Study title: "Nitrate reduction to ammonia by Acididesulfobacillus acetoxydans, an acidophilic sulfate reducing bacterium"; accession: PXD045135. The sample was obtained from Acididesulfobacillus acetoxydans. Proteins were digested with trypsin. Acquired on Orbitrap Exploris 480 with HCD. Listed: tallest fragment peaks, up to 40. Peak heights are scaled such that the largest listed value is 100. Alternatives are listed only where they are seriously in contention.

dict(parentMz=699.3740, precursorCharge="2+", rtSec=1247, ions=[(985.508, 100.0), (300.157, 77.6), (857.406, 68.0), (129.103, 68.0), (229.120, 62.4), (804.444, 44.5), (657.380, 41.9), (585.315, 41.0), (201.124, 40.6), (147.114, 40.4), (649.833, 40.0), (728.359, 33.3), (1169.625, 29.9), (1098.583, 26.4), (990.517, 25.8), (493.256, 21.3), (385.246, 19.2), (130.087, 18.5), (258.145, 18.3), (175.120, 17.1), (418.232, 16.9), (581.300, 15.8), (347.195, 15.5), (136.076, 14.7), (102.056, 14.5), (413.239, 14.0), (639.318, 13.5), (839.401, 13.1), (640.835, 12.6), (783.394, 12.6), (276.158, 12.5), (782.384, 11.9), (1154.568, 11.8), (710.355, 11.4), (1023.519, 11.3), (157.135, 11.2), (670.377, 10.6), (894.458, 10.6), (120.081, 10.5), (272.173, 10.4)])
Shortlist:
1. VEAIKEFYAAEK (99%)
Modifications: none
Formula: C65H100N14O20
Explained intensity: 80%
Bonds covered: 11 of 11
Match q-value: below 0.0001
Source protein: Dinucleotide-utilizing enzyme possibly involved in molybdopterin or thiamin biosynthesis (DEACI_2556, A0A8S0XC64)
Residues: 94-105
Neutral mass: 1396.733 Da
Residues the ladder does not order: none
Explained peaks:
Imm-E	102.06
Imm-F	120.08
y1-H2O	129.10
y1-NH3	130.09
Imm-Y	136.08
y1	147.11
a2	201.12
b2	229.12
y2-H2O	258.15
y2	276.16
b3	300.16
y3	347.20
a4	385.25
b4	413.24
y4	418.23
y8^2	493.26
y5	581.30
y10^2	585.32
y11-H2O^2	640.84
y11^2	649.83
b6	670.38
y6-H2O	710.36
y6	728.36
y7-H2O	839.40
y7	857.41
y8	985.51
y9	1098.58
y10	1169.63